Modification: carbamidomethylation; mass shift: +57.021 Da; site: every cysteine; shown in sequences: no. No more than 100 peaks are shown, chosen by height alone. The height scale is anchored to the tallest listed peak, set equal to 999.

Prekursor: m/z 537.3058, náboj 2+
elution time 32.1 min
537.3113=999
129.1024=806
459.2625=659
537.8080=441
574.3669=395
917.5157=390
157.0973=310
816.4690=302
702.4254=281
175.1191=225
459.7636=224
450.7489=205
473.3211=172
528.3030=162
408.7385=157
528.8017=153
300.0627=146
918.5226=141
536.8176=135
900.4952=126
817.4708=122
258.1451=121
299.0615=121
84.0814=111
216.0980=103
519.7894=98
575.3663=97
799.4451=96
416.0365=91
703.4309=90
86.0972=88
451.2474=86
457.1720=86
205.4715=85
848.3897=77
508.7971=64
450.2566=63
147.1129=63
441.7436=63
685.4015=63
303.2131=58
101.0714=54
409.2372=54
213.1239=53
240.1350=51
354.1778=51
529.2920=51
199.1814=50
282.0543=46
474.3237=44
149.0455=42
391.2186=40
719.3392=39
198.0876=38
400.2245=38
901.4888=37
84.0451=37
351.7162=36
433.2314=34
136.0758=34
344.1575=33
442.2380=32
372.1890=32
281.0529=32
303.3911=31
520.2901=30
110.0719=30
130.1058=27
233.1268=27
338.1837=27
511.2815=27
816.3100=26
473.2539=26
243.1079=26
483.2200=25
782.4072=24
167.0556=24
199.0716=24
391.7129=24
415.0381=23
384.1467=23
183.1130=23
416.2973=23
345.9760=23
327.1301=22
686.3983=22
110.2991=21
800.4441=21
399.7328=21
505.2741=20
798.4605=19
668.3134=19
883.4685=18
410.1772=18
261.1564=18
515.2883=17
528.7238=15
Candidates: {"GVTNQTGLKR": "confident"}
Elemental formula: C44H80N16O15
Mass error: -1.7 ppm
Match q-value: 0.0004
Protein: Probable U3 small nucleolar RNA-associated protein 11 (UTP11, Q9Y3A2)
Protein's organism: Homo sapiens
Neutral mass: 1072.597 Da
Order taken from the database: none
Fragment annotation:
ion	m/z
precursor^2	537.3113
a2	129.1024
y8^2	459.2625
precursor^2+i	537.8080
y5	574.3669
y8	917.5157
b2	157.0973
y7	816.4690
y6	702.4254
y1	175.1191
y8^2+i	459.7636
y8-NH3^2	450.7489
y4	473.3211
precursor-H2O^2	528.3030
y7^2	408.7385
precursor-H2O^2+i	528.8017
y8+i	918.5226
y8-NH3	900.4952
y7+i	817.4708
b3	258.1451
immonium K-NH3	84.0814
internal TN	216.0980
y5+i	575.3663
y7-NH3	799.4451
y6+i	703.4309
immonium L/I	86.0972
y8-NH3^2+i	451.2474
y9^2	508.7971
y6-NH3	685.4015
y2	303.2131
immonium Q	101.0714
y7^2+i	409.2372
b3-H2O	240.1350
b4-H2O	354.1778
y4+i	474.3237
internal TN-H2O	198.0876
y7-NH3^2	400.2245
immonium Q-NH3	84.0451
y6^2	351.7162
internal TNQ	344.1575
b4	372.1890
a2+i	130.1058
internal NQ	243.1079
b5-NH3	483.2200
y3	416.2973
y7-NH3+i	800.4441
y7-H2O^2	399.7328
y7-H2O	798.4605

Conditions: The sample analysed here came from Homo sapiens. Conditions of this sample: material: cells; extract: anti-Flag immunoprecipitation. The protein sample was treated with trypsin for digestion. Spectra from Q Exactive HF, fragmentation method HCD.